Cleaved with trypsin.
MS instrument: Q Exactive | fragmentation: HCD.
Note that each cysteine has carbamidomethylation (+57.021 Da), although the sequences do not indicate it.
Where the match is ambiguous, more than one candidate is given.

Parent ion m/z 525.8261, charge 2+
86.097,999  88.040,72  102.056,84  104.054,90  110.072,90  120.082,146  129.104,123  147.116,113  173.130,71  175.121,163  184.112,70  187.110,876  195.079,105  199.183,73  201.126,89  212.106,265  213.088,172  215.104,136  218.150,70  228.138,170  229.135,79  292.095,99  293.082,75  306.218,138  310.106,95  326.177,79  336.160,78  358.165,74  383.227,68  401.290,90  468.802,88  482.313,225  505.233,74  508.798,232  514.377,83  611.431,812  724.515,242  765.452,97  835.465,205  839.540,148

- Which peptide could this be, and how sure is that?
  {"NPDLPILIR": "99%"}

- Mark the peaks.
  86.10 -> imm(L/I), 88.04 -> imm(D), 175.12 -> y1, 184.11 -> a2, 195.08 -> b2-NH3, 212.11 -> b2, 213.09 -> internal-PD, 306.22 -> y5^2, 310.11 -> b3-NH3, 326.18 -> internal-PDL, 401.29 -> y3, 468.80 -> y8^2, 514.38 -> y4, 611.43 -> y5, 724.52 -> y6, 839.54 -> y7

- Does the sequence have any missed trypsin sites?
  None were missed.

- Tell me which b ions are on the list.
  b2.

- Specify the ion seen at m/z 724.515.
  mz=724.515; ion=y6; description=the last 6 residues (LPILIR), charge 1+

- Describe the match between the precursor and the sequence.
  The calculated m/z comes out at 525.8189, for an error of +13.6 ppm.